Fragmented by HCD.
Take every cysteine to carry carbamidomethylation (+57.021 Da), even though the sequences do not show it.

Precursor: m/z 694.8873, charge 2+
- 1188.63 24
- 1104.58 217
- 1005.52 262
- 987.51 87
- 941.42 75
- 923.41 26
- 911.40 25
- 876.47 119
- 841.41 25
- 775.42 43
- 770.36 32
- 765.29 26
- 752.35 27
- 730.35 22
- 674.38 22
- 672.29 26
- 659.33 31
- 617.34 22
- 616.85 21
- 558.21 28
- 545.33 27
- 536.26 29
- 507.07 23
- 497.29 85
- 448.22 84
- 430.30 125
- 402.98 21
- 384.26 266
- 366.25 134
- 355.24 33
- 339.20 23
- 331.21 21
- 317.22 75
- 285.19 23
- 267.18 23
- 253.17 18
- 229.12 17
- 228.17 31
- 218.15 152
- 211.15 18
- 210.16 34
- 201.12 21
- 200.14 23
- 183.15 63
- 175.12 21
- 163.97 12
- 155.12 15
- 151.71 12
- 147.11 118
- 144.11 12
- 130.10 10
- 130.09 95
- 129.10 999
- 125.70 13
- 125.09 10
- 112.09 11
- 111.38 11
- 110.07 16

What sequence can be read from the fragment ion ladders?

A neutral mass of 1387.760 Da follows from the precursor at m/z 694.8873 with charge 2+.

From a start of water plus a proton (19.018), the y ions read from the C-terminal end:
y1 147.11: +128.09 = K
y2 218.15: +71.04 = A
y3 317.22: +99.07 = V
y4 430.30: +113.08 = L/I
y5 545.33: +115.03 = D
y6 674.38: +129.05 = E
y7 775.42: +101.04 = T
y8 876.47: +101.05 = T
y9 1005.52: +129.05 = E
y10 1104.58: +99.06 = V
What remains between the final y ion and the whole peptide (MH+)? 284.19 = tentatively K + R, order unknown

In the b series, reading runs from the N-terminus and begins at a proton (1.007):
b? 285.19: +284.18 = tentatively K + R, order unknown
b? 384.26: +99.07 = V

These singly charged ions give only part of the sequence: {284.18}VETTEDLVAK. Any L could be I.

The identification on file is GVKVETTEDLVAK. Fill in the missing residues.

The gap of 284.18 is GVK, calculated 284.185.
Its calculated mass is 1387.756 Da, and the precursor gives 1387.760.

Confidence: 99%
Peak assignments:
  129.10 a(2)
  384.26 b(4)
  1005.52 y(9)
  1104.58 y(10)
  218.15 y(2)
  366.25 b(4)-H2O
  430.30 y(4)
  876.47 y(8)
  147.11 y(1)
  130.09 y(1)-NH3
  987.51 y(9)-H2O
  317.22 y(3)
  775.42 y(7)
  228.17 int VK
  545.33 y(5)
  200.14 y(2)-H2O
  285.19 b(3)
  267.18 b(3)-H2O
  674.38 y(6)
  616.85 y(11)²⁺
  201.12 y(2)-NH3
  229.12 int VE